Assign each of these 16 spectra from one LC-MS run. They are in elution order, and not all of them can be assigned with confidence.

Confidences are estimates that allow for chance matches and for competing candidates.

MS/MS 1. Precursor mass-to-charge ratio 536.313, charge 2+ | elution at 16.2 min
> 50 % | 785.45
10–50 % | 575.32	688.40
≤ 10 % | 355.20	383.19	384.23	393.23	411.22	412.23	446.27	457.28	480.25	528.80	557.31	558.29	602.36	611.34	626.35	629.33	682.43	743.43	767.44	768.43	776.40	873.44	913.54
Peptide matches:
1. TGKPIEASIR [confident, 99%]
Observed mass: 1070.611 Da | Stretches of unproven order: T1-G2, A7-R10
Peak identities: 785.45 = y7+; 575.32 = y5+; 688.40 = y6+; 446.27 = y4+; 768.43 = y7-NH3+; 393.23 = y7++; 457.28 = y8++; 767.44 = y7-H2O+; 384.23 = b4+; 411.22 = int PIEA; 626.35 = b6+; 913.54 = y8+; 557.31 = y5-H2O+; 611.34 = int PIEASI; 558.29 = y5-NH3+

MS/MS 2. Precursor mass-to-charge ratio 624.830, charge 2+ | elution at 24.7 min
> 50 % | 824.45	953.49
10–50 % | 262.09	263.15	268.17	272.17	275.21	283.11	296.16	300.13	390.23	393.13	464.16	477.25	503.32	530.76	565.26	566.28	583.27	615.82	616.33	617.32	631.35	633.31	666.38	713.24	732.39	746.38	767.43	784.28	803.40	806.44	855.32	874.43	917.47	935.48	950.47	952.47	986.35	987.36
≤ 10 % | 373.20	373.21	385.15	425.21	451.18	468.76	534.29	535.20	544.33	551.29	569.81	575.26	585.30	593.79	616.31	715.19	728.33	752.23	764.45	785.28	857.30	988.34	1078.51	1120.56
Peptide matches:
1. [-18.0106]-EAIEGTYIDKK [likely, 75%]
2. anything else [unlikely, 25%]
Observed mass: 1247.645 Da
Peak identities: 824.45 = y7+; 953.49 = y8+; 935.48 = y8-H2O+; 666.38 = y5+; 767.43 = y6+; 616.33 = precursor-H2O++ isotope; 390.23 = y3+; 275.21 = y2+; 477.25 = y8++; 583.27 = b6+; 268.17 = a3+; 615.82 = precursor-H2O++; 565.26 = b6-H2O+; 503.32 = y4+; 296.16 = b3+; 806.44 = y7-H2O+; 728.33 = b7-H2O+; 425.21 = b4+; 373.21 = y3-NH3+; 616.31 = precursor-NH3++; 451.18 = int EGTY

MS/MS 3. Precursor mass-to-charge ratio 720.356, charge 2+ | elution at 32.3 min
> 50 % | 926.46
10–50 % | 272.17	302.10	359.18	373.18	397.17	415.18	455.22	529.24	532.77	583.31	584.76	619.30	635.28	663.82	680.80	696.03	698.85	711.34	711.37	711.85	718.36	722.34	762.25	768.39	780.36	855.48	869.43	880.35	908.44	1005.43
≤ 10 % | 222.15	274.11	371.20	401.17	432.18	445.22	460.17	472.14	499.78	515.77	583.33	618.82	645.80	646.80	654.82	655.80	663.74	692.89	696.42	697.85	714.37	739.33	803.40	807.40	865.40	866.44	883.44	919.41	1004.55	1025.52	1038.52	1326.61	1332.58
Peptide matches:
1. LDGEVGTGQYATTK [confident, 99%]
Observed mass: 1438.697 Da | Stretches of unproven order: D2-E4, Y10-K14
Peak identities: 926.46 = y9+; 768.39 = y7+; 711.37 = y6+; 869.43 = y8+; 908.44 = y9-H2O+; 302.10 = int DGE; 583.31 = y5+; 711.34 = precursor-H2O++; 415.18 = b4+; 455.22 = y9-NH3++; 397.17 = b4-H2O+; 1025.52 = y10+; 1326.61 = y13+

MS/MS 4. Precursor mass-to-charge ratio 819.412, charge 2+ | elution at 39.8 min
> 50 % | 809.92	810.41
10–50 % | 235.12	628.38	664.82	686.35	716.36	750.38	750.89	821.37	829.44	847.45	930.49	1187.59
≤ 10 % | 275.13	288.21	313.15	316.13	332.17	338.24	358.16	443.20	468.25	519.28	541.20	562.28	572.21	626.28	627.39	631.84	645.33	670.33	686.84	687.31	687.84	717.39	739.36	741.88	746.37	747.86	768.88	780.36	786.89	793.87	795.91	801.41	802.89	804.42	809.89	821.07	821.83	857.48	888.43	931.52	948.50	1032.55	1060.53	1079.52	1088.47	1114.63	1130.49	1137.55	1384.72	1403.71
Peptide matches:
1. HPSSDSVAQ[+0.9840]TPELLR [likely, 65%]
2. anything else [unlikely, 35%]
Observed mass: 1636.809 Da
Peak identities: 810.41 = precursor-H2O++; 750.89 = y14++; 235.12 = b2+; 1403.71 = y13+; 288.21 = y2+; 741.88 = y14-H2O++; 627.39 = y5+; 1114.63 = y10+; 857.48 = y7+

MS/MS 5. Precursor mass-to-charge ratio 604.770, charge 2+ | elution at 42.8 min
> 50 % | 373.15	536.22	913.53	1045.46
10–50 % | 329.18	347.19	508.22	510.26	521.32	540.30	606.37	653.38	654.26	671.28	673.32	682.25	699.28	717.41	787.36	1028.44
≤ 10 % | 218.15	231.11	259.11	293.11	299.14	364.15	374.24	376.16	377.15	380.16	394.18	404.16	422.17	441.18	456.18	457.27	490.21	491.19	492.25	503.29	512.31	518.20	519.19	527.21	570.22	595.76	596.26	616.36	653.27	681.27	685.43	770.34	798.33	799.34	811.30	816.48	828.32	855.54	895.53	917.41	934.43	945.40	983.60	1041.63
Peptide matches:
1. YQ[-17.0265]FNYYEAK [likely, 75%]
2. anything else [unlikely, 25%]
Observed mass: 1207.525 Da
Peak identities: 1045.46 = y8+; 536.22 = b4+; 373.15 = int Q[-17.0265]FN; 508.22 = a4+; 699.28 = b5+; 510.26 = y4+; 673.32 = y5+; 347.19 = y3+; 787.36 = y6+; 671.28 = a5+; 329.18 = y3-H2O+; 682.25 = b5-NH3+; 1028.44 = y8-NH3+; 596.26 = precursor-NH3++; 456.18 = int YYE; 681.27 = b5-H2O+; 595.76 = precursor-H2O++; 770.34 = y6-NH3+; 518.20 = b4-H2O+; 218.15 = y2+; 293.11 = int YE; 422.17 = b3+; 441.18 = int NYY; 519.19 = b4-NH3+; 570.22 = int NYYE; 259.11 = int Q[-17.0265]F; 492.25 = y4-H2O+; 231.11 = int Q[-17.0265]F-CO; 404.16 = b3-H2O+; 934.43 = y7+; 917.41 = y7-NH3+

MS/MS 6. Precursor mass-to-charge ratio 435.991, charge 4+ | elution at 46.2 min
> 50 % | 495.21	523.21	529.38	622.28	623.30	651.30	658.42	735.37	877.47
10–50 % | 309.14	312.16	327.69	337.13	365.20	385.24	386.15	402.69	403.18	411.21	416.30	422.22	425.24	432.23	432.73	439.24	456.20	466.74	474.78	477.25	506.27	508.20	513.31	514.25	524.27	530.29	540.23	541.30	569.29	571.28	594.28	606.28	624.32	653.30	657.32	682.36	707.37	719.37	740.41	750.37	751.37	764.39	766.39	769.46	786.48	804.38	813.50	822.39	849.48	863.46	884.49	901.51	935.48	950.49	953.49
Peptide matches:
1. INHGFLSADQQ[+0.9840]LIKR [confident, 98%]
Observed mass: 1739.935 Da | Stretches of unproven order: I1-H3, S7-A8, I13-R15
Peak identities: 658.42 = y5+; 529.38 = y4+; 422.22 = b4+; 416.30 = y3+; 901.51 = y7+; 569.29 = b5+; 786.48 = y6+; 769.46 = y6-NH3+; 530.29 = y9++; 385.24 = y6-NH3++; 682.36 = b6+; 365.20 = b3+; 884.49 = y7-NH3+

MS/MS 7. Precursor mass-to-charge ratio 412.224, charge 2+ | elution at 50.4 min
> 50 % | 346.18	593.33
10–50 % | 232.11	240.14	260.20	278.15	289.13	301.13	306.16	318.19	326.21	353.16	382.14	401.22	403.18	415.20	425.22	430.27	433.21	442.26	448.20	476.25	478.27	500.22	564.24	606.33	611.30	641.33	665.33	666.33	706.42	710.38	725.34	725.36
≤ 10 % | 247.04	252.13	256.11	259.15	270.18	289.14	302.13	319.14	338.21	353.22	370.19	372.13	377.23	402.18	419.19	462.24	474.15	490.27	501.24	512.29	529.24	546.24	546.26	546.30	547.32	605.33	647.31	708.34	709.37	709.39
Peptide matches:
1. S[-18.0106]LYSMIK [probable, 85%]
2. anything else [unlikely, 15%]
Observed mass: 822.433 Da | Stretches of unproven order: S1-L2, I6-K7
Peak identities: 346.18 = b3+; 478.27 = y4+; 641.33 = y5+; 318.19 = a3+; 415.20 = b4-H2O+; 433.21 = b4+; 260.20 = y2+; 564.24 = b5+; 382.14 = int YSM; 546.24 = b5-H2O+

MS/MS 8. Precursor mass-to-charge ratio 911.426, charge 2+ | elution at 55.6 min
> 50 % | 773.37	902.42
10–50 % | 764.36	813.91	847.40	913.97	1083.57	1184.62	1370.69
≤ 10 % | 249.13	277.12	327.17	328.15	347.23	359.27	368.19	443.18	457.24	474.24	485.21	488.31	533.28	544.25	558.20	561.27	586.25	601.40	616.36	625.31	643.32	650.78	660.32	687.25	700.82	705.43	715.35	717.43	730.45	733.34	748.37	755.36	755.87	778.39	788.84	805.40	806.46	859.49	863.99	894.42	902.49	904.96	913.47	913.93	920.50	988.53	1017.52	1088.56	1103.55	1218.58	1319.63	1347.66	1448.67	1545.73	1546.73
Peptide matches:
1. EFPETDDEEENKLVK [confident, 99%]
Observed mass: 1820.837 Da | Stretches of unproven order: E1-F2, N11-K12, V14-K15
Peak identities: 773.37 = y13++; 902.42 = precursor-H2O++; 764.36 = y13-H2O++; 601.40 = y5+; 249.13 = a2+; 988.53 = y8+; 443.18 = int PETD; 1218.58 = y10+; 558.20 = int PETDD; 1546.73 = y13+ isotope; 1319.63 = y11+; 730.45 = y6+; 660.32 = y11++; 1545.73 = y13+; 586.25 = b5-H2O+; 1103.55 = y9+; 788.84 = b13++; 277.12 = b2+; 359.27 = y3+; 1448.67 = y12+; 485.21 = b4-H2O+; 687.25 = int PETDDE; 859.49 = y7+

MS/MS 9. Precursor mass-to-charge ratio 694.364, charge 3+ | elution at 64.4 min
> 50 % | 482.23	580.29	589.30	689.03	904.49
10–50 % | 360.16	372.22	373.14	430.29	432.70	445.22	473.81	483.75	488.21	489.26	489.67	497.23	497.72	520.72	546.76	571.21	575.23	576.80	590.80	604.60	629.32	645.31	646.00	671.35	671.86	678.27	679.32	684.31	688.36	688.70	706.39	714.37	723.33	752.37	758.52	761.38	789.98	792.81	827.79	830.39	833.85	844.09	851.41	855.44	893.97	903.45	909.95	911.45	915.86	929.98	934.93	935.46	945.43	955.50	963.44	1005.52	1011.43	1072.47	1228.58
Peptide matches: no confident match
Observed mass: 2080.070 Da

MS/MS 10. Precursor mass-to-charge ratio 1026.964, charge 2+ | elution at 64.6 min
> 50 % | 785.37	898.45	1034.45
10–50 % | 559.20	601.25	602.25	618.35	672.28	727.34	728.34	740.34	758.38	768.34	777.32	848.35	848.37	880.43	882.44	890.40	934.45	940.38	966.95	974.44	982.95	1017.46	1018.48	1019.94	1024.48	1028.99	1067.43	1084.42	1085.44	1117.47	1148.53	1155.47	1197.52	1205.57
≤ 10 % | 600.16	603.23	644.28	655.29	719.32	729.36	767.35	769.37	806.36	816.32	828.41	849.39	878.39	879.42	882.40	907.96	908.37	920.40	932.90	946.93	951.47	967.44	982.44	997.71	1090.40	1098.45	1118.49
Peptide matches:
1. LDQEDALLGSYP[+15.9949]VDDGC[+71.0371]R [unlikely, 35%]
2. anything else [likely, 65%]
Observed mass: 2051.913 Da
Peak identities: 785.37 = b7+; 898.45 = b8+; 672.28 = b6+; 848.35 = y7+; 1155.47 = y10+; 1205.57 = b11+; 601.25 = b5+; 768.34 = b7-NH3+; 1024.48 = b10-H2O+; 767.35 = b7-H2O+; 1098.45 = y9+

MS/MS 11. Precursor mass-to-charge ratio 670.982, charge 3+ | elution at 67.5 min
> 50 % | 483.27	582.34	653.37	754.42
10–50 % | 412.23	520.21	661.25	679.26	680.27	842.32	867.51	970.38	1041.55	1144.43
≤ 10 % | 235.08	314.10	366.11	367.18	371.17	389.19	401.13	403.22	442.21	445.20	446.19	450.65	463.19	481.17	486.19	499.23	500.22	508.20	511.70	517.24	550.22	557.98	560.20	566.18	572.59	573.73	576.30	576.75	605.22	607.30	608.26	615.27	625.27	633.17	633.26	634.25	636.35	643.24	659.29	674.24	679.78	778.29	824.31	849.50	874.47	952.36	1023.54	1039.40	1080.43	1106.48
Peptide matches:
1. SM[+15.9949]IDDTYQC[+71.0371]LTAVAGT[-18.0106]PR [probable, 85%]
2. anything else [unlikely, 15%]
Observed mass: 2009.924 Da | Stretches of unproven order: S1-M2, I3-D4, D5-T6, G15-R18
Peak identities: 754.42 = y8+; 483.27 = y5+; 653.37 = y7+; 582.34 = y6+; 412.23 = y4+; 867.51 = y9+; 1041.55 = y10+; 679.26 = b6+; 661.25 = b6-H2O+; 970.38 = b8+; 842.32 = b7+; 1144.43 = b9+; 389.19 = int C[+71.0371]LT; 371.17 = int C[+71.0371]LT-H2O; 463.19 = b4+; 952.36 = b8-H2O+; 824.31 = b7-H2O+; 636.35 = y7-NH3+; 560.20 = b5-H2O+; 1023.54 = y10-H2O+; 1080.43 = b9-CH4SO+; 849.50 = y9-H2O+; 517.24 = int QC[+71.0371]LT; 235.08 = b2+; 576.30 = y11-H2O++; 508.20 = int DTYQ

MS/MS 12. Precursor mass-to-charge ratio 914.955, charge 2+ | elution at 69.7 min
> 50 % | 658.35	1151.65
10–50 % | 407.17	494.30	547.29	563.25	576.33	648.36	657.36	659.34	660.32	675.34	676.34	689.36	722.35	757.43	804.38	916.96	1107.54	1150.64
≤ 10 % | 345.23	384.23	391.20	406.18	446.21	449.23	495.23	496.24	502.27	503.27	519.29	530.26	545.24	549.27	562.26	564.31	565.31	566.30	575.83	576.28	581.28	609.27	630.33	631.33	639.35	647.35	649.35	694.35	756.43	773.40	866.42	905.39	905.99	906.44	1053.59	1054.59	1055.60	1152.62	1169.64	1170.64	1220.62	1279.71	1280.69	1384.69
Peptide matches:
1. VQAM[+15.9949]YIW[+3.9949]IDGTGEGLR [possible, 40%]
2. anything else [possible, 60%]
Observed mass: 1827.895 Da
Peak identities: 804.38 = y8+; 1107.54 = y10+; 722.35 = b6+; 689.36 = y7+; 1220.62 = y11+; 446.21 = b4+; 609.27 = b5+; 345.23 = y3+; 906.44 = precursor-NH3++; 581.28 = a5+

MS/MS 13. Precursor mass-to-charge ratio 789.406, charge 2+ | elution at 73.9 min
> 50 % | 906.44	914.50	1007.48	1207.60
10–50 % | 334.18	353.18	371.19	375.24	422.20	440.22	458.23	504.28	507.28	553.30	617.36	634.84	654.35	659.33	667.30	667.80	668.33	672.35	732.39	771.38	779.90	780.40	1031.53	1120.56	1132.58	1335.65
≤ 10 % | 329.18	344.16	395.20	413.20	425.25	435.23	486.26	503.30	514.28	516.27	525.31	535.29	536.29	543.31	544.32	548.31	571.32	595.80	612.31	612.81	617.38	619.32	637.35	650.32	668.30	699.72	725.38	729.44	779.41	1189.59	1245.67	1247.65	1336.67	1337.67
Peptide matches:
1. Q[+0.9840]LQSLTC[+71.0371]DLESLR [probable, 95%]
Observed mass: 1576.797 Da | Stretches of unproven order: Q1-L2, S11-R13
Peak identities: 1007.48 = y8+; 1207.60 = y10+; 906.44 = y7+; 732.39 = y6+; 659.33 = y11-H2O++; 440.22 = b4-H2O+; 1120.56 = y9+; 780.40 = precursor-H2O++; 375.24 = y3+; 668.33 = y11++; 1335.65 = y11+; 654.35 = b6-H2O+; 553.30 = b5-H2O+; 458.23 = b4+; 617.36 = y5+; 504.28 = y4+; 353.18 = b3-H2O+; 371.19 = b3+; 672.35 = b6+; 329.18 = int LQS; 571.32 = b5+; 1189.59 = y10-H2O+; 486.26 = y4-H2O+; 543.31 = a5+

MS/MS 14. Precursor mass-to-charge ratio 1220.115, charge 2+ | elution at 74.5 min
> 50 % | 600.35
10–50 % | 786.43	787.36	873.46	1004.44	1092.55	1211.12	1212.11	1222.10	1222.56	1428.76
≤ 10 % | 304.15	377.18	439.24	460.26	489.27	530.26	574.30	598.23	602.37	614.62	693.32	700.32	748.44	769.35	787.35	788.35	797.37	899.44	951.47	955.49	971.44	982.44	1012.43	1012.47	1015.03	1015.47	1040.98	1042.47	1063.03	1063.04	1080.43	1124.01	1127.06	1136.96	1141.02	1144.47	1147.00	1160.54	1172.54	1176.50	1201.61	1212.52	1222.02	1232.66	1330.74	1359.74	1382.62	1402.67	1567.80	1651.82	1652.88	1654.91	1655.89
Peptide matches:
1. VSAGEQQSPQPVSSALSWPITGGR [probable, 90%]
Observed mass: 2438.215 Da | Stretches of unproven order: V1-S2, A3-G4, E5-Q7, P9-Q10, P11-L16, P19-R24
Peak identities: 600.35 = y6+; 786.43 = y7+; 787.36 = b8+; 873.46 = y8+; 1211.12 = precursor-H2O++; 700.32 = b7+; 769.35 = b8-H2O+; 1652.88 = y16+; 1012.47 = b10+; 1063.04 = y20++; 1127.06 = y22++

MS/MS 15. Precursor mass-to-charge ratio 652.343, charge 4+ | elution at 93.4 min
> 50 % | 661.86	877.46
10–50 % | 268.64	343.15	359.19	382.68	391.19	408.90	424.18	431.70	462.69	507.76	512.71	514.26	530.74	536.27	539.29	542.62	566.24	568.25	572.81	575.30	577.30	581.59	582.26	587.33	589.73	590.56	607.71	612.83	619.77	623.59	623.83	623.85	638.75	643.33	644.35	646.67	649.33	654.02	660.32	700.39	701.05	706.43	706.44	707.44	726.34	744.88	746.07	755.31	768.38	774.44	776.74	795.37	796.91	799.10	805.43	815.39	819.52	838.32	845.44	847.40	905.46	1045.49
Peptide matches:
1. DPASHPGPHYLLPPIHEVIHSHR [unlikely, 25%]
2. anything else [likely, 75%]
Observed mass: 2605.343 Da
Peak identities: 877.46 = y7+; 643.33 = b12++; 577.30 = b16+++; 268.64 = y4++; 536.27 = y4+; 408.90 = y10+++; 623.59 = y22++++; 774.44 = y13++; 700.39 = y18+++; 507.76 = y8++; 746.07 = y19+++; 612.83 = y10++; 796.91 = b15++

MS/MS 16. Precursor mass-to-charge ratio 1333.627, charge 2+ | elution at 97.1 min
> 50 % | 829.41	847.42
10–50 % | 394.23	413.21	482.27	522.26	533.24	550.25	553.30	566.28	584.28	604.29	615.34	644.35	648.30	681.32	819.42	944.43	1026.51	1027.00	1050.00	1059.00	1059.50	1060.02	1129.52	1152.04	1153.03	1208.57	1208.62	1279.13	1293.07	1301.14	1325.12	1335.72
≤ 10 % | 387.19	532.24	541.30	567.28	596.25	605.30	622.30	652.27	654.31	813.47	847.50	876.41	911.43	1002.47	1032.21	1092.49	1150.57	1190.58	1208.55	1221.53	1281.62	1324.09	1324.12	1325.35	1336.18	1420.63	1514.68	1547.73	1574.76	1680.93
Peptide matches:
1. YSIGEPTVPSTLAEEFTYN[+0.9840]PFM[+15.9949]R [possible, 45%]
2. YSIGEPTVPSTLAEEFTYN[+0.9840]P[+15.9949]FMR [unlikely, 15%]
3. anything else [possible, 40%]
These differ only in where the modification sits.
Observed mass: 2665.239 Da
Peak identities under the best match: 829.41 = b8-H2O+; 847.42 = b8+; 550.25 = b5+; 566.28 = y4+; 1152.04 = y20++; 1050.00 = y18-H2O++; 1208.57 = y21++; 1059.00 = y18++; 681.32 = y5+; 482.27 = int PTVPS; 1325.12 = precursor-NH3++; 1221.53 = y9+; 387.19 = int SIGE; 1092.49 = y8+; 532.24 = b5-H2O+; 1574.76 = b15+

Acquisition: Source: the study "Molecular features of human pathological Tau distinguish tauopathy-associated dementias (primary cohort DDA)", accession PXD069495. This sample is of Homo sapiens origin. Experimental condition: material: cerebral cortex; clinical group: Alzheimer disease; extract: sarkosyl-insoluble fraction. The peptides result from digestion with trypsin. The instrument in this experiment was timsTOF Pro.